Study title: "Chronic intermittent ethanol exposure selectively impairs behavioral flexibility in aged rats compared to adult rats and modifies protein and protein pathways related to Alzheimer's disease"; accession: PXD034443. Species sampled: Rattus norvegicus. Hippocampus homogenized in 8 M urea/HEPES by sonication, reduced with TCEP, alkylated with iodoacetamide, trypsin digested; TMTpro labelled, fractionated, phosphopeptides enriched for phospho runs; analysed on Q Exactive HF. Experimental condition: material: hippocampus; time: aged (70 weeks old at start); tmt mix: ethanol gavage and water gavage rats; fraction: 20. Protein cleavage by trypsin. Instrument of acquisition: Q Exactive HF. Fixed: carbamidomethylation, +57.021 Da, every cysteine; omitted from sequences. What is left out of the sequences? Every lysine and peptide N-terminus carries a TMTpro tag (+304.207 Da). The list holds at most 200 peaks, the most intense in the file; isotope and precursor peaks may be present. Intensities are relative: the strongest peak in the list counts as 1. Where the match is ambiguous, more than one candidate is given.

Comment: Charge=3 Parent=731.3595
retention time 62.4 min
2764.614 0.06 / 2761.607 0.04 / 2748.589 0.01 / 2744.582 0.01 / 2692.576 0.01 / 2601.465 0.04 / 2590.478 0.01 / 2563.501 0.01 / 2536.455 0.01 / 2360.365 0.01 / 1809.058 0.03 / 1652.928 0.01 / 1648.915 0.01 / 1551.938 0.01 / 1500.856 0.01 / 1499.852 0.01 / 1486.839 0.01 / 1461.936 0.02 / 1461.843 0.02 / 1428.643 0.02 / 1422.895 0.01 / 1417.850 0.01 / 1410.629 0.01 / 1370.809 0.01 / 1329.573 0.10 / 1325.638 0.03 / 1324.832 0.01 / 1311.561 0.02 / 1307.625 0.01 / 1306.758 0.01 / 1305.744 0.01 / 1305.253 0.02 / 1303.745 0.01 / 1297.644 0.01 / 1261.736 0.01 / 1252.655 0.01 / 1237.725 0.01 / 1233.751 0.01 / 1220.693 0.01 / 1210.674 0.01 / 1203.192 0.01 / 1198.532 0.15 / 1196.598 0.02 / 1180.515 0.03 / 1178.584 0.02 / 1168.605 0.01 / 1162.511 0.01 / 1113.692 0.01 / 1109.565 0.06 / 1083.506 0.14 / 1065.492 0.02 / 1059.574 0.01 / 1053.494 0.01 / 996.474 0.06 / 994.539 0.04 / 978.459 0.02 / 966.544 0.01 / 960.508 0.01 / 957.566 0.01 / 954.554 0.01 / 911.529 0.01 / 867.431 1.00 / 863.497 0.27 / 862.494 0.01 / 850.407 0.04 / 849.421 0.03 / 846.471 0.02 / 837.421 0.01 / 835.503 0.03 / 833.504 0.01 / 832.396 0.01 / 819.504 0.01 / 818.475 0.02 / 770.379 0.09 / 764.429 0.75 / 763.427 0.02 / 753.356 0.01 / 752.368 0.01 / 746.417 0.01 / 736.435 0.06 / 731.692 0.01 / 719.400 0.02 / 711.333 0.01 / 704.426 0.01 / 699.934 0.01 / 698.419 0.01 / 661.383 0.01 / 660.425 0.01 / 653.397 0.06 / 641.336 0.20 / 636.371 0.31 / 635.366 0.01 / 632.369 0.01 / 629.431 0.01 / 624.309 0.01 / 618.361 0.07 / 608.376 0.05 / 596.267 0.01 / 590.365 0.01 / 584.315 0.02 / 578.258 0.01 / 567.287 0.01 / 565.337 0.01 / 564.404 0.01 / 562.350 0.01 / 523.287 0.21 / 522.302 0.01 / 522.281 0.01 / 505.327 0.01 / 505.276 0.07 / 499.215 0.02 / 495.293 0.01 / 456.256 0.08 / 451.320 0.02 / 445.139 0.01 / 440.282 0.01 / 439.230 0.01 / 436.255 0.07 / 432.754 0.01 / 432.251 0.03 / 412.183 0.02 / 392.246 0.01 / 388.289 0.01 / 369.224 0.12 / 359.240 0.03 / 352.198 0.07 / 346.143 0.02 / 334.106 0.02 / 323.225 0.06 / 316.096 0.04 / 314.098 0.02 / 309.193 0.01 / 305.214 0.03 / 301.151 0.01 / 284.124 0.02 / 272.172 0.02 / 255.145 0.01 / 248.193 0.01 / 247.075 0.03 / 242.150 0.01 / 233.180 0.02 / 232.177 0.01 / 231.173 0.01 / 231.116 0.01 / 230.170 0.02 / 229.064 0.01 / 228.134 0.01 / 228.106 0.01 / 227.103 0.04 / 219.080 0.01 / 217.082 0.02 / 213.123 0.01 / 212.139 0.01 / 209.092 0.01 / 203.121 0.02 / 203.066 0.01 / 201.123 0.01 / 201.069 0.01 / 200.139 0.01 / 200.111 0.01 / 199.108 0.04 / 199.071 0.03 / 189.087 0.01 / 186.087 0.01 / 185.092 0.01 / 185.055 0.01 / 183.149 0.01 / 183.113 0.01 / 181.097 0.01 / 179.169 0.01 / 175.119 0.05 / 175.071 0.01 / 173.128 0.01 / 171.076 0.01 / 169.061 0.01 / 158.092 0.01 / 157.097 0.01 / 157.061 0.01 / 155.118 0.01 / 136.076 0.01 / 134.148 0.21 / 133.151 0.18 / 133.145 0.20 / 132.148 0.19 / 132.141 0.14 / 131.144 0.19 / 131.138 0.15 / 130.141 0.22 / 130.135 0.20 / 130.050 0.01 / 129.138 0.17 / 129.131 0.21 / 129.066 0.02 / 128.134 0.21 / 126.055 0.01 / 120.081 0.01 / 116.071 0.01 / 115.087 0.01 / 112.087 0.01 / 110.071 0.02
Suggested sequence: MSLQVMDSEPEGQSPPR
Certainty: almost certain
Mods: only the fixed ones
Elemental formula: C85[13C]7H151N23[15N]2O32S2
Monoisotopic mass: 2191.0574 Da
Error: -0.3 ppm
Bonds covered: 16 of 16
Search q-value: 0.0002
Taxon: Rattus norvegicus
Precursor neutral mass: 2191.057 Da
Stretches of unproven order: none
Fragment matches:
y1 +R: 175.119
y2 +P: 272.172
y3 +P: 369.224
y4 +S: 456.256
y5 +Q: 584.315
y6 +G: 641.336
y7 +E: 770.379
y8 +P: 867.431
y9 +E: 996.474
y10 +S: 1083.506
y11 +D: 1198.532
y12 +M: 1329.573
y13 +V: 1428.643
b1 +M: 436.255
b2 +S: 523.287
b3 +L: 636.371
b4 +Q: 764.429
b5 +V: 863.497
b6 +M: 994.539
b7 +D: 1109.565
b8 +S: 1196.598
b9 +E: 1325.638
y1-17: 158.092
y2-17: 255.145
y3-17: 352.198
y4-17: 439.230
y5-17: 567.287
y6-17: 624.309
y7-18: 752.368
y7-17: 753.356
y8-18: 849.421
y8-17: 850.407
y9-18: 978.459
y10-18: 1065.492
y11-18: 1180.515
y12-18: 1311.561
y13-18: 1410.629
b2-18: 505.276
b3-18: 618.361
b4-18: 746.417
b5-17: 846.471
b8-18: 1178.584
b9-18: 1307.625
a2: 495.293
a3: 608.376
a4: 736.435
a5: 835.503
a6: 966.544
a8: 1168.605
a9: 1297.644
int. SP-28: 157.097
int. SL-28: 173.128
int. DS-28: 175.071
int. SL-18: 183.113
int. DS-18: 185.055
int. SP: 185.092
int. GQ: 186.087
int. SE-28: 189.087
int. SE-18: 199.071
int. EP-28: 199.108
int. QV-28: 200.139
int. SL: 201.123
int. DS: 203.066
int. VM-28: 203.121
int. EP-18: 209.092
int. SE: 217.082
int. MD-28: 219.080
int. EP: 227.103
int. QV: 228.134
int. VM: 231.116
int. LQ: 242.150
int. MD: 247.075
int. PEG: 284.124
int. MDS-18: 316.096
int. MDS: 334.106
int. VMD: 346.143
int. PEGQ: 412.183
int. PEGQS: 499.215
int. PEGQSP: 596.267
imm(R-17): 112.087
cleaved tag: 305.214
reporter: 128.134
reporter: 129.131
reporter: 129.138
reporter: 130.135
reporter: 130.141
reporter: 131.138
reporter: 131.144
reporter: 132.141
reporter: 132.148
reporter: 133.145
reporter: 133.151
reporter: 134.148
int. EP-28 iso1: 200.111
int. EP iso1: 228.106